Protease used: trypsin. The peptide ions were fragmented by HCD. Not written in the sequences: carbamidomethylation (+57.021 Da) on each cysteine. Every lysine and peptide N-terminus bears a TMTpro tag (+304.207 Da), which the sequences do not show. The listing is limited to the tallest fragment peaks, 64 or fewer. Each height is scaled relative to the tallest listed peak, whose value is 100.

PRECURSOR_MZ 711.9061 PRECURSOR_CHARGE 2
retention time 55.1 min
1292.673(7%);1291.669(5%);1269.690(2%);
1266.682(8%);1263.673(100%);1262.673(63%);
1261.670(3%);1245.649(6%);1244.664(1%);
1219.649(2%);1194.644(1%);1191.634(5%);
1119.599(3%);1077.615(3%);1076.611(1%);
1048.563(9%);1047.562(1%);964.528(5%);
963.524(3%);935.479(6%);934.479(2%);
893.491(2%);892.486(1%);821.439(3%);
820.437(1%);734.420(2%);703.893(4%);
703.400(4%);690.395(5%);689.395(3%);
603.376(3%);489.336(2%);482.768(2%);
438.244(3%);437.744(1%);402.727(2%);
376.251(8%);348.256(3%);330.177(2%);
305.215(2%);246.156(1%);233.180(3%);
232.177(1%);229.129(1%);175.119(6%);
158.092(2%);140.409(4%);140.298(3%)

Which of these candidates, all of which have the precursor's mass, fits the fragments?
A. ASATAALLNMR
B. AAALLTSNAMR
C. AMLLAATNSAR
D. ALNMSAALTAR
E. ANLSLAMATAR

D; ALNMSAALTAR. A count of matched b and y ions gives 3 for A, 3 for B, 4 for C, 13 for D and 7 for E.

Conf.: firm
Assigned peaks: {"y1": 175.119, "y2": 246.156, "y7": 689.395, "y8": 820.437, "y9": 934.479, "y10": 1047.562, "b1": 376.251, "b2": 489.336, "b3": 603.376, "b4": 734.420, "b6": 892.486, "b7": 963.524, "b8": 1076.611, "y1-NH3": 158.092, "y2-NH3": 229.129, "y3-NH3": 330.177, "a1": 348.256, "p-NH3++": 703.400, "whole tag": 305.215}